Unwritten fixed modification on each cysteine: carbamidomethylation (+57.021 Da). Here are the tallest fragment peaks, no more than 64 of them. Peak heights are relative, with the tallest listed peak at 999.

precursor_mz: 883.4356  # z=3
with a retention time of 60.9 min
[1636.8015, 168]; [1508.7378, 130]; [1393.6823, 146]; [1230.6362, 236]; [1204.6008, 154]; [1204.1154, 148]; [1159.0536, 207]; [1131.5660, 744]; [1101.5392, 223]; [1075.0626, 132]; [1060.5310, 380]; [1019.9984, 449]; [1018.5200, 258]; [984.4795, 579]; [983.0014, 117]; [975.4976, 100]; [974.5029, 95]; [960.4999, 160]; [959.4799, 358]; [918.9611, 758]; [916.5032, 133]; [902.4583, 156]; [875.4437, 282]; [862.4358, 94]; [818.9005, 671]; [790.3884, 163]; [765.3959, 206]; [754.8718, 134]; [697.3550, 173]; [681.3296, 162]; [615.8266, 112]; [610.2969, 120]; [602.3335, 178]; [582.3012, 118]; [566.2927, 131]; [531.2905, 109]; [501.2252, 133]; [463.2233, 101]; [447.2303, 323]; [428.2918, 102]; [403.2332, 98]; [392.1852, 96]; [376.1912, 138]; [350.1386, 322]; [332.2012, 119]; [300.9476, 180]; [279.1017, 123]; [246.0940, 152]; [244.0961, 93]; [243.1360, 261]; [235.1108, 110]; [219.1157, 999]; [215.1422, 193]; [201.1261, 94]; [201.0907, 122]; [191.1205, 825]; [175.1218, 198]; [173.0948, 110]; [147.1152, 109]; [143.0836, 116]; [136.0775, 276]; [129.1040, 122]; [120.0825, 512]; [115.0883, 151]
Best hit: AFLDYAMSLGADYVATGHYAQVER (very high, 99%)
Error: +17.8 ppm | Cleavages seen: 21 of 23 | Protein: tRNA-specific 2-thiouridylase MnmA (mnmA, A0AAW9K9J1) | Observed mass: 2647.285 Da | Residues the ladder does not order: A1-F2, V22-E23
Marked peaks:
[1636.8015, 168] <y15>; [1508.7378, 130] <y13>; [1393.6823, 146] <?>; [1230.6362, 236] <y11>; [1204.6008, 154] <?>; [1204.1154, 148] <?>; [1159.0536, 207] <y21^2>; [1131.5660, 744] <y10>; [1101.5392, 223] <y20^2>; [1075.0626, 132] <?>; [1060.5310, 380] <y9>; [1019.9984, 449] <y19^2>; [1018.5200, 258] <?>; [984.4795, 579] <y18^2>; [983.0014, 117] <?>; [975.4976, 100] <?>; [974.5029, 95] <?>; [960.4999, 160] <?>; [959.4799, 358] <y8>; [918.9611, 758] <y17^2>; [916.5032, 133] <?>; [902.4583, 156] <y7>; [875.4437, 282] <y16^2>; [862.4358, 94] <?>; [818.9005, 671] <y15^2>; [790.3884, 163] <y14^2>; [765.3959, 206] <y6>; [754.8718, 134] <y13^2>; [697.3550, 173] <y12^2>; [681.3296, 162] <b6>; [615.8266, 112] <y11^2>; [610.2969, 120] <b5>; [602.3335, 178] <y5>; [582.3012, 118] <a5>; [566.2927, 131] <y10^2>; [531.2905, 109] <y4>; [501.2252, 133] <?>; [463.2233, 101] <int. LDYA>; [447.2303, 323] <b4>; [428.2918, 102] <?>; [403.2332, 98] <y3>; [392.1852, 96] <int. LDY>; [376.1912, 138] <int. FLD>; [350.1386, 322] <int. DYA>; [332.2012, 119] <b3>; [300.9476, 180] <?>; [279.1017, 123] <int. DY>; [246.0940, 152] <?>; [244.0961, 93] <int. GAD>; [243.1360, 261] <?>; [235.1108, 110] <int. YA>; [219.1157, 999] <b2>; [215.1422, 193] <?>; [201.1261, 94] <int. SL>; [201.0907, 122] <?>; [191.1205, 825] <a2>; [175.1218, 198] <y1>; [173.0948, 110] <int. AT>; [147.1152, 109] <?>; [143.0836, 116] <?>; [136.0775, 276] <imm. Y>; [129.1040, 122] <?>; [120.0825, 512] <imm. F>; [115.0883, 151] <?>

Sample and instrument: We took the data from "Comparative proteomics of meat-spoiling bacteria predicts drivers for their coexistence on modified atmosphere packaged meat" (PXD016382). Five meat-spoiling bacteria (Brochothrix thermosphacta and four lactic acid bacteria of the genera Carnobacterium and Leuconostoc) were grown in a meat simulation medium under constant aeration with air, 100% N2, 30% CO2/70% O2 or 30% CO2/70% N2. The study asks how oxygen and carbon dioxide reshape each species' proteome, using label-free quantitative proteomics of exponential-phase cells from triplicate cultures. Experimental condition: material: bacterial cells; medium: meat simulation medium; time: exponential growth phase. The digest was prepared with trypsin. Fragmentation by HCD; spectra measured on Q Exactive HF-X.